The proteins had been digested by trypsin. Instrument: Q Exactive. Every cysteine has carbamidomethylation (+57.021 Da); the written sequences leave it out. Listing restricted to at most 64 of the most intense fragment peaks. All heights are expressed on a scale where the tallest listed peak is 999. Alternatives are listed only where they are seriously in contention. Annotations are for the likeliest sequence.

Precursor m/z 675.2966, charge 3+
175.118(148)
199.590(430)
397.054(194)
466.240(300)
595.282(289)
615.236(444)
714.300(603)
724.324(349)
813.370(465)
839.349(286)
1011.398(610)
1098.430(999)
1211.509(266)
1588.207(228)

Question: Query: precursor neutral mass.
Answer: Evaluating 3 × (m/z − 1.00728) gives 2022.868 Da.

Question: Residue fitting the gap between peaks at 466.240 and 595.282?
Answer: Here the gap is 129.042, a match for glutamate (E) with its residue mass of 129.043.

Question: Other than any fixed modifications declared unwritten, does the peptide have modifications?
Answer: None to report.

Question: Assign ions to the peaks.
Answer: y9 = 1098.430; y8 = 1011.398; b7 = 714.300; b8 = 813.370; b6 = 615.236; y5 = 724.324; y3 = 466.240; y4 = 595.282; y6 = 839.349; y10 = 1211.509; y1 = 175.118

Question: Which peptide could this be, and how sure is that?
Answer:
1. SSHSSEVVLSGDDEEYQR: 99%

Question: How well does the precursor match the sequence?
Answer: The error is -4.3 ppm, given a calculated m/z of 675.2995.

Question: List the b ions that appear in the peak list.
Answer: b6, b7 and b8.

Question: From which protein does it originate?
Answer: AHNAK nucleoprotein (AHNAK, A0A3Q1NE82), residues 107 to 124.

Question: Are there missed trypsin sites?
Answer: The peptide contains none.